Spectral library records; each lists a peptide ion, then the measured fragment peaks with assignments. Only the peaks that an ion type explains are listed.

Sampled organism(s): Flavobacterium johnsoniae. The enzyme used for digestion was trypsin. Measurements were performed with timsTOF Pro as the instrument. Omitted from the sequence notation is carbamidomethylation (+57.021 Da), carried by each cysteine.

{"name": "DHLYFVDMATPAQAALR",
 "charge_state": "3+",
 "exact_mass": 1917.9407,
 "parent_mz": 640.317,
 "peaks": [[288.201,3,"y2"],[363.712,5,"y7^2"],[414.240,15,"y8^2"],[441.250,9,"y9-NH3^2"],[525.232,5,"internal YFVD"],[546.736,8,"b9^2"],[558.336,9,"y5"],[597.272,7,"b10^2"],[634.314,51,"prec-H2O^3"],[676.302,18,"b5"],[726.423,100,"y7"],[745.341,8,"b13^2"],[775.389,3,"b6"],[810.457,4,"y8-NH3"],[827.479,25,"y8"],[890.401,49,"b7"],[898.505,3,"y9"],[993.441,4,"a8"],[1011.541,4,"y10-H2O"],[1021.435,5,"b8"],[1092.480,22,"b9"]]}
Posterior probability: 0.99

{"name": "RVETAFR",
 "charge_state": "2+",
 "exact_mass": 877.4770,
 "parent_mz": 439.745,
 "peaks": [[305.160,2,"y2-NH3"],[385.221,3,"b3"],[431.233,11,"prec-NH3^2"],[469.238,1,"b4-NH3"],[486.269,5,"b4"],[494.272,2,"y4"],[529.307,10,"a5"],[539.297,1,"b5-H2O"],[557.301,12,"b5"],[605.308,3,"y5-H2O"],[623.316,6,"y5"],[676.375,10,"a6"],[704.373,8,"b6"],[705.358,5,"y6-NH3"],[722.385,14,"y6"],[878.485,100,"prec"]]}
Posterior probability: 0.99

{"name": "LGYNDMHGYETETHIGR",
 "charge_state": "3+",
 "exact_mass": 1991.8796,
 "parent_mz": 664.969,
 "peaks": [[292.169,3,"y5^2"],[345.226,4,"y3"],[407.219,2,"y7^2"],[444.689,3,"b8^2"],[482.284,7,"y4"],[553.276,3,"y9^2"],[583.328,7,"y5"],[650.309,6,"y11^2"],[658.969,4,"prec-H2O^3"],[659.308,6,"prec-H2O^3 M+1"],[712.374,2,"y6"],[830.365,4,"y14^2"],[831.337,4,"b7"],[1162.547,6,"y10"],[1545.670,11,"y13"],[1822.773,9,"y15"],[1879.801,34,"y16"],[1992.894,100,"prec"]]}
Posterior probability: 0.99